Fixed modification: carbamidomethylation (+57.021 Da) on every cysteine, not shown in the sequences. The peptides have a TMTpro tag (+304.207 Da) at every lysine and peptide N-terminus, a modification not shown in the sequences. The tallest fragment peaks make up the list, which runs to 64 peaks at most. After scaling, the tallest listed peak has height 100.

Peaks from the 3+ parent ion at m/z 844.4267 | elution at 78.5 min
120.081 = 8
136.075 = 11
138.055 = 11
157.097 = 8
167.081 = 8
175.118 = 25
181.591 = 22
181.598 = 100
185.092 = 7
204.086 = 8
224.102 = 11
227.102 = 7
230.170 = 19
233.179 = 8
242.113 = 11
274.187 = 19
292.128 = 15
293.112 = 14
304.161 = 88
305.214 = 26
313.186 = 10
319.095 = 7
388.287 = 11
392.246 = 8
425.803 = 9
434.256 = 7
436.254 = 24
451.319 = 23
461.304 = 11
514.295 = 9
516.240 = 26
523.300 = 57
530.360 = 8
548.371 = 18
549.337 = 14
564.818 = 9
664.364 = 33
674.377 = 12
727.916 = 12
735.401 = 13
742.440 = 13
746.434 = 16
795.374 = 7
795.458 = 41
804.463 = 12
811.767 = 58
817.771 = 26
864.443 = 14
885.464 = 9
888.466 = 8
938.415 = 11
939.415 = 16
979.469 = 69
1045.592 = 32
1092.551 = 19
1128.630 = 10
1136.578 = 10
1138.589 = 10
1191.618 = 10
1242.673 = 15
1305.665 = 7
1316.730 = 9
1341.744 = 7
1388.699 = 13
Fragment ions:
175.118 → y1
304.161 → y2
516.240 → y4
1045.592 → y6
523.300 → y6++
436.254 → b1
549.337 → b2
664.364 → b3
735.401 → b4
864.443 → b5
979.469 → b6
1092.551 → b7
1191.618 → b8
1305.665 → b9
514.295 → y6-H2O++
1128.630 → y7-H3PO4
564.818 → y7-H3PO4++
1242.673 → y8-H3PO4
1341.744 → y9-H3PO4
727.916 → y10-H3PO4++
885.464 → y13-H3PO4++
1388.699 → b10-H3PO4
811.767 → parent-H3PO4+++
530.360 → int. PK
742.440 → int. PKPD
305.214 → cleaved tag
Putative IDs: {"MLDAEDIVNT(ph)PKPDER": "very high"}
Modifications: phosphorylation on T10; Elemental formula: C93[13C]14H178N23[15N]4O38PS; Calculated monoisotopic mass: 2530.2636 Da; Share of listed intensity explained: 52%; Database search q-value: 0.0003; From protein: Alpha-actinin-2 (Actn2, Q9JI91); Location: 228-243; Neutral mass: 2530.258 Da; Residues whose order the peaks leave open: P11-K12, P13-D14

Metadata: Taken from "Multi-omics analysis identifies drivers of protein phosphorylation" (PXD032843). The sample analysed here came from Mus musculus. The sample: strain: Collaborative Cross strains (mixed in multiplex); material: heart; treatment: fasted 6 hours; extract: Fe-NTA phosphopeptide enrichment; multiplexed samples: male and female mice of 58 Collaborative Cross strains plus pooled reference. Digest: trypsin. How were the ions fragmented? By HCD.